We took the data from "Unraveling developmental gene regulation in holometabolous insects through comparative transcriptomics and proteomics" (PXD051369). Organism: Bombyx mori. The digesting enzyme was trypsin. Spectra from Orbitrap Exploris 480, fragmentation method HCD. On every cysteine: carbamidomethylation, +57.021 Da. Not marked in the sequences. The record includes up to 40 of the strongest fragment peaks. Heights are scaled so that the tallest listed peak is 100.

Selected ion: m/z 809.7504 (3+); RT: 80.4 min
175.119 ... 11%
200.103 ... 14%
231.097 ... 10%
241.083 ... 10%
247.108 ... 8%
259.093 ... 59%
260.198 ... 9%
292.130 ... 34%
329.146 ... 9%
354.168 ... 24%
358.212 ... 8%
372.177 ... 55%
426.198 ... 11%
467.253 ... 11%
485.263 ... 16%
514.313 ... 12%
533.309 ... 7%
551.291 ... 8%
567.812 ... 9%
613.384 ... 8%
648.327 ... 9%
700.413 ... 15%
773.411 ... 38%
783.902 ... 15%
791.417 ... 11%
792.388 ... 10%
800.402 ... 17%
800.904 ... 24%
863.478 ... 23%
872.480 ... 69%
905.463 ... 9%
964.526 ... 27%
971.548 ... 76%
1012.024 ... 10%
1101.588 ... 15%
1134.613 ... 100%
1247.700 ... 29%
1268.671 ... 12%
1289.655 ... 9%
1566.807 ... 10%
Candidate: SGFINVDKPSNPSSHEVVSWIK
Certainty: highly likely, 90%
Other possibilities: none
PTMs: none | Molecular formula: C109H167N29O34 | Theoretical neutral mass: 2426.2230 Da | Organism: Bombyx mori | Residues whose order the peaks leave open: S1-F3, N5-V6, D7-K8, P9-N11, P12-V18, S19-W20, I21-K22
Explained peaks: 260.198 (y2+) | 292.130 (b3+) | 533.309 (y4+) | 783.902 (y14++) | 905.463 (y16++) | 1012.024 (y18++) | 1268.671 (y11+) | 1566.807 (y14+)